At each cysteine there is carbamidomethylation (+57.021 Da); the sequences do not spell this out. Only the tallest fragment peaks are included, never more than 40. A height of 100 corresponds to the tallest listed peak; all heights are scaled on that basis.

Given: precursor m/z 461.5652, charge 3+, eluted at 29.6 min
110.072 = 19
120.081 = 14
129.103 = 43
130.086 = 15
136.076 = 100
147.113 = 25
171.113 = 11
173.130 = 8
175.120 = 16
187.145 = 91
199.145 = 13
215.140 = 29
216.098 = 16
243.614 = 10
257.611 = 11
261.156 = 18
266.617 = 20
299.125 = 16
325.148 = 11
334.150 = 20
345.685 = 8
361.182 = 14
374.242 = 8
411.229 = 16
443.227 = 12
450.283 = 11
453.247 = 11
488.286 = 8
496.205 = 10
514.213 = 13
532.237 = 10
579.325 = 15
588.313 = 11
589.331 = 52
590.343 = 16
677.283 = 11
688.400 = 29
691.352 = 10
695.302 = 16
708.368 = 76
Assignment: (ac)-HHNTYVTNLNK, probability 0.90
PTMs: acetylation on the N-terminus; Elemental formula: C60H91N19O19; Theoretical neutral mass: 1381.6739 Da; Backbone bonds with an ion: 7 of 10; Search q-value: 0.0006; Protein: Superoxide dismutase (KB449_25330, A0ABT6TNJ4); Location: 31-41; Precursor neutral mass: 1381.674 Da; Residues whose order the peaks leave open: H1-T4
Fragment ions: 110.07 is immonium H | 129.10 is y1-18 | 130.09 is y1-17 | 136.08 is immonium Y | 147.11 is y1 | 216.10 is internal-NT | 257.61 is b4-18^2 | 261.16 is y2 | 266.62 is b4^2 | 299.13 is b2-18 | 374.24 is y3 | 443.23 is internal-TNLN | 488.29 is y4 | 514.21 is b4-18 | 532.24 is b4 | 589.33 is y5 | 677.28 is b5-18 | 688.40 is y6 | 695.30 is b5

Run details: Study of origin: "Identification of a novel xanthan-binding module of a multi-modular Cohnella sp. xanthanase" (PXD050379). Taxonomy: Cohnella sp. A xanthan-degrading Cohnella sp. isolate from spoiled food thickener was grown on LB, glucose mineral medium or xanthan mineral medium. Culture supernatant secretomes (three biological replicates per medium) were compared by label-free proteomics to find xanthan-induced enzymes, leading to the xanthanase CspXan9 and its novel CBM66 xanthan-binding module. Digested with trypsin. Fragment spectra were generated by HCD and measured on Q Exactive HF.